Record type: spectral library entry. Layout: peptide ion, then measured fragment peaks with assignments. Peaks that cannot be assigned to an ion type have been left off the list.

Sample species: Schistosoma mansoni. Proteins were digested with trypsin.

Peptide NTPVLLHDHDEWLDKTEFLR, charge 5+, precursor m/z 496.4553
175.119	29	y1+
185.165	11	internal VL-CO
188.103	18	a2+
197.129	17	internal PV
199.071	5	b2-NH3+
213.160	5	internal VL
216.098	6	b2+
233.165	3	internal FL-CO
244.130	10	internal DK
251.151	12	internal LH
253.093	15	internal HD
261.160	3	internal FL
288.204	6	y2+
310.213	5	internal PVL
435.271	42	y3+
505.179	4	internal HDHD
564.315	37	y4+
665.362	100	y5+
793.456	27	y6+
908.484	49	y7+
920.934	5	y14++
1021.570	5	y8+
Assignment confidence: confident, 99%

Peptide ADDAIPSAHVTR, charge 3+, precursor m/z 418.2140
88.040	3	imm. D
110.071	6	imm. H
157.097	3	internal PS-CO
159.076	13	a2+
167.082	2	internal PS-H2O
175.119	7	y1+
185.092	3	internal PS
187.072	14	b2+
231.061	6	internal DD
237.135	1	internal HV
274.104	2	a3+
276.167	3	y2+
284.087	1	b3-H2O+
302.098	13	b3+
335.685	1	y6++
338.182	5	internal HVT
375.233	5	y3+
393.189	1	internal PSAH
492.257	3	internal PSAHV
512.294	8	y4+
583.331	11	y5+
593.307	1	internal PSAHVT
652.352	1	y6-H2O+
670.363	25	y6+
749.406	3	y7-H2O+
750.390	2	y7-NH3+
767.415	100	y7+
Assignment confidence: confident, 99%

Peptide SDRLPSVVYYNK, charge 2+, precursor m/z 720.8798
129.102	73	y1-H2O+
130.086	17	y1-NH3+
136.076	97	imm. Y
147.113	28	y1+
244.129	17	y2-NH3+
261.156	34	y2+
263.139	3	internal VY
278.114	5	internal YN
342.142	7	b3-NH3+
359.169	20	b3+
424.220	22	y3+
472.252	4	b4+
587.283	17	y4+
727.412	7	a7+
755.406	42	b7+
826.480	38	a8+
854.475	100	b8+
989.542	58	a9+
1017.539	87	b9+
1152.601	47	a10+
1180.599	29	b10+
1294.639	24	b11+
1295.632	30	b11+ isotope
Assignment confidence: confident, 99%